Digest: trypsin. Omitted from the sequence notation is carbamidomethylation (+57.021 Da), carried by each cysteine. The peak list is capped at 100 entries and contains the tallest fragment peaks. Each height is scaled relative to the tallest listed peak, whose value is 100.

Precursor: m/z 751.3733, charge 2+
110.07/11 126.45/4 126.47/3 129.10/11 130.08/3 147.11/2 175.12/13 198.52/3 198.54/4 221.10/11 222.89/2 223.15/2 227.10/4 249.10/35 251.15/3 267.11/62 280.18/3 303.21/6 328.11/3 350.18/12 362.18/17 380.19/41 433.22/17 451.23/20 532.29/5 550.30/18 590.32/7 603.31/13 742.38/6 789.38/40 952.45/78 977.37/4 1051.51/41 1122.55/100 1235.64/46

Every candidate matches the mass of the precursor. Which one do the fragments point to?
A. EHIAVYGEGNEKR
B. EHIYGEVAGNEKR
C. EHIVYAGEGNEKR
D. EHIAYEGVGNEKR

A
Compare the matched b and y ions: 12 for A, 7 for B, 8 for C and 9 for D.

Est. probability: 0.99
Assigned peaks: 110.07 [immonium H], 175.12 [y1+], 223.15 [internal HI-CO], 249.10 [b2-H2O+], 251.15 [internal HI], 267.11 [b2+], 303.21 [y2+], 362.18 [b3-H2O+], 380.19 [b3+], 433.22 [b4-H2O+], 451.23 [b4+], 532.29 [b5-H2O+], 550.30 [b5+], 603.31 [y5+], 742.38 [precursor-H2O++], 789.38 [y7+], 952.45 [y8+], 1051.51 [y9+], 1122.55 [y10+], 1235.64 [y11+]